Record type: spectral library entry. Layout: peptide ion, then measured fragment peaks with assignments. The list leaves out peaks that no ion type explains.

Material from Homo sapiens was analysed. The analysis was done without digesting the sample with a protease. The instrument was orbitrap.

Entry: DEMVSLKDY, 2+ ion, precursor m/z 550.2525
136.076(20.9) [imm Y]
173.129(9.6) [SL-CO internal]
182.082(7.4) [y1]
187.108(4.1) [VS internal]
201.124(3.7) [SL internal]
203.122(18.1) [MV-CO internal]
217.083(79.3) [a2]
231.117(7.9) [MV internal]
242.187(15.2) [LK internal]
245.078(100.0) [b2]
297.109(3.6) [y2]
300.138(6.8) [MVS-H2O internal]
318.149(9.5) [MVS internal]
329.219(4.4) [SLK internal]
357.213(4.2) [LKD internal]
376.118(12.2) [b3]
425.204(37.7) [y3]
444.247(20.4) [SLKD internal]
538.289(7.4) [y4]
607.312(3.2) [y5-H2O]
625.320(19.9) [y5]
724.387(8.3) [y6]
855.431(2.3) [y7]
Match probability: 0.99